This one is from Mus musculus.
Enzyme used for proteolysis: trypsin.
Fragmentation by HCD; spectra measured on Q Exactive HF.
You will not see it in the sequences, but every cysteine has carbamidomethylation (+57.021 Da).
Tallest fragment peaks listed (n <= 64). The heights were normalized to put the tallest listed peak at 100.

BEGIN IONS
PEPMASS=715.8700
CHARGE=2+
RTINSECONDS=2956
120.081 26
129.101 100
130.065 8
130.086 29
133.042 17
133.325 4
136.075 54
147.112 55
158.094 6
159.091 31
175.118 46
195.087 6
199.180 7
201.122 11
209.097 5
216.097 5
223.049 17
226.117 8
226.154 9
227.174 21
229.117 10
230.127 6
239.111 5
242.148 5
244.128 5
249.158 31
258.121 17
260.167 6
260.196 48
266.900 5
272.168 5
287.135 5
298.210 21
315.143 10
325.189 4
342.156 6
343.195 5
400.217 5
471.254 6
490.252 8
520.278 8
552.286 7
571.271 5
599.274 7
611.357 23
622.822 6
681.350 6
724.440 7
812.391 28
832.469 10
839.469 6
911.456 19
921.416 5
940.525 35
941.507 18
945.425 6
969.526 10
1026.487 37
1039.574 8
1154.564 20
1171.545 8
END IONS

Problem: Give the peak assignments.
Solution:
* 147.112 = y1+ +K
* 260.196 = y2+ +L
* 490.252 = y4+ +DD
* 832.469 = y7+ +TIK
* 969.526 = y8+ +H
* 622.822 = y11++ +AGF
* 258.121 = b2+ +WA
* 315.143 = b3+ +G
* 599.274 = b5+ +FH
* 941.507 = b8+ +TIK
* 471.254 = b8++
* 1171.545 = b10+ +DD
* 129.101 = y1-H2O+
* 130.086 = y1-NH3+
* 230.127 = a2+
* 571.271 = a5+
* 342.156 = int(GFH)
* 120.081 = imm. F
* 159.091 = imm. W

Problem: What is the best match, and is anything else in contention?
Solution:
- WAGFHTIKDDLK - near certain, 99%

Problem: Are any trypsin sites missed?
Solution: 1, located after K8.

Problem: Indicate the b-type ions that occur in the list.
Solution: b2, b3, b5, b8 and b10.

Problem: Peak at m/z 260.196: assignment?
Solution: The signal at m/z 260.196 is annotated y2+: the last 2 residues (LK), charge 1+.

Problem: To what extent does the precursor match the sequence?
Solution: The deviation from the calculated m/z of 715.8750 is -7.0 ppm.